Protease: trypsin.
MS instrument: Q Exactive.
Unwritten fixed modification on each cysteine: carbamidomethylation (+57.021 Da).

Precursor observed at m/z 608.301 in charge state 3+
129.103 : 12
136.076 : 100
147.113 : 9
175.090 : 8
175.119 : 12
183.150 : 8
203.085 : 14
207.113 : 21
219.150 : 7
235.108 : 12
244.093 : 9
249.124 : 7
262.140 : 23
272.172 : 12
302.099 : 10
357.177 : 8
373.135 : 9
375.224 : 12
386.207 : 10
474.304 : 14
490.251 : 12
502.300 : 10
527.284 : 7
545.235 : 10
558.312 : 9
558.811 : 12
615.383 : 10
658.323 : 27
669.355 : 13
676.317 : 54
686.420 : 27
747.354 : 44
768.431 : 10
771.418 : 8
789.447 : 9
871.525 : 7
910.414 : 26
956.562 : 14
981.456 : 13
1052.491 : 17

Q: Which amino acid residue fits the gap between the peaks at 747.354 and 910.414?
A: The observed gap, 163.060, agrees with the residue mass of tyrosine (Y), 163.063.

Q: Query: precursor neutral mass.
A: Evaluating 3 × (m/z − 1.00728) gives 1821.881 Da.

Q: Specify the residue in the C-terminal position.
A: Lysine, written K.

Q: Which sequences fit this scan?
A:
1. MAVDQLLAAYAGEDIDK (99%)

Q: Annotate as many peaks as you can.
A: {"immonium Y": 136.076, "y6": 676.317, "y7": 747.354, "b6": 658.323, "y8": 910.414, "y2": 262.140, "internal AY-CO": 207.113, "y10": 1052.491, "b2": 203.085, "y9": 981.456, "internal AY": 235.108, "y1-H2O": 129.103, "y3": 375.224, "y4": 490.251, "internal GED": 302.099, "b5": 545.235, "internal AGED": 373.135, "internal DQ": 244.093, "y1": 147.113, "a2": 175.090, "internal DQL": 357.177}

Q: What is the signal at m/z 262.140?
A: Assignment for m/z 262.140: y2, i.e. the last 2 residues (DK), charge 1+.

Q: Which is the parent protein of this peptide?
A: Adenine phosphoribosyltransferase (apt, A1B843), residues 47 to 63.